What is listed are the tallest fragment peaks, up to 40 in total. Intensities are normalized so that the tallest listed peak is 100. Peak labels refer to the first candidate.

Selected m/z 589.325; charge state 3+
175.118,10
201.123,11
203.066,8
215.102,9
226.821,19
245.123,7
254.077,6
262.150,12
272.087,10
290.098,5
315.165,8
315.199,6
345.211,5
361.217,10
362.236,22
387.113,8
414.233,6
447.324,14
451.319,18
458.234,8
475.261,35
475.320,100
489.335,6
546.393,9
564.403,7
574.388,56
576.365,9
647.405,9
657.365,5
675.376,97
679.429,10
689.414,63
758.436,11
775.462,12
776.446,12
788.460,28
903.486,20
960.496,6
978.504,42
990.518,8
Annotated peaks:
175.118	y_1
201.123	internal-LS
203.066	internal-DS
215.102	internal-VD
245.123	y_2-NH3
262.150	y_2
272.087	internal-DSS-H2O
290.098	internal-DSS
315.165	internal-SLN
361.217	y_3
362.236	b_1
414.233	internal-SLNV
447.324	a_2
458.234	y_4-NH3
475.261	y_4
475.320	b_2
546.393	a_3
574.388	b_3
657.365	y_6-H2O
675.376	y_6
689.414	b_4
758.436	b_5-H2O
776.446	b_5
788.460	y_7
903.486	y_8
960.496	b_7-H2O
978.504	b_7
990.518	y_9
Leading candidate: [+304.2071]-GLVDSSDLSLNVSR
Confidence in the match: confident, 99%
Mods: a TMTpro tag on the N-terminus
Chemical formula: C68[13C]7H129N19[15N]2O27
Monoisotopic mass: 1764.9542 Da
Matched intensity: 85%
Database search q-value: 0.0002
Source protein: Chaperone protein HtpG (htpG, P61184)
Position in protein: 317-330
Observed mass: 1764.953 Da

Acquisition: Species: Bdellovibrio bacteriovorus HD100. Sample conditions: strain: HD100 and K-12 MG1655; material: cell pellet; genotype: wild type; medium: Ca/HEPES buffer. Enzymatic digestion was performed using trypsin. Instrument: Orbitrap Fusion Lumos.